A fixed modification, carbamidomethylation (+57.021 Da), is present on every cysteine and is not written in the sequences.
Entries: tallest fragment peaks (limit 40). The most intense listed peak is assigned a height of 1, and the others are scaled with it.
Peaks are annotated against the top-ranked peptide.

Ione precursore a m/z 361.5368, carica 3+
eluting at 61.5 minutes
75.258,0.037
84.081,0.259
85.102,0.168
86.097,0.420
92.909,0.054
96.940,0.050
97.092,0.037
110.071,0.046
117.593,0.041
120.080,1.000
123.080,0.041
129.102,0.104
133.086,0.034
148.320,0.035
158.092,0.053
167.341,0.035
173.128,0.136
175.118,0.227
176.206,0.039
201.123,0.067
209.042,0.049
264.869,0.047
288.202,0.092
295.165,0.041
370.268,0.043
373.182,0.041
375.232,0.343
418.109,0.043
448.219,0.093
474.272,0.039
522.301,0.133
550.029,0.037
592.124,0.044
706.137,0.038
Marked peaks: 175.118 y1 +R, 288.202 y2 +I, 375.232 y3 +S, 522.301 y4 +F, 448.219 b4, 158.092 y1-NH3, 373.182 b3-H2O, 173.128 int. SI-CO, 201.123 int. SI, 84.081 imm. K-NH3, 86.097 imm. L/I, 120.080 imm. F
Proposed sequence: DKFGLFSIR
ID confidence: high
Competing matches: n/a
Modifications: none | Elemental formula: C51H79N13O13 | Calculated mass: 1081.5920 Da | Mass error: -3.2 ppm | Intensity explained: 72% | Cleavages seen: 5 of 8 | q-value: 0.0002 | Taxon: Nitrospira moscoviensis | Order not fixed by the main ion series: D1-G4

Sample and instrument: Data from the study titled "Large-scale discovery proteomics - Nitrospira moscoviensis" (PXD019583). The origin of the sample is Nitrospira moscoviensis. Sample conditions: run type: fraction series; strain: M-1; genome: NZ_CP011801.1; material: cells; medium: NOB mineral salts medium with nitrite; setting: membrane bioreactor, steady state; extract: soluble protein fraction, high pH reversed-phase fractionated; fraction: high pH fraction 6. For digestion, trypsin was used. Spectra were acquired on Q Exactive.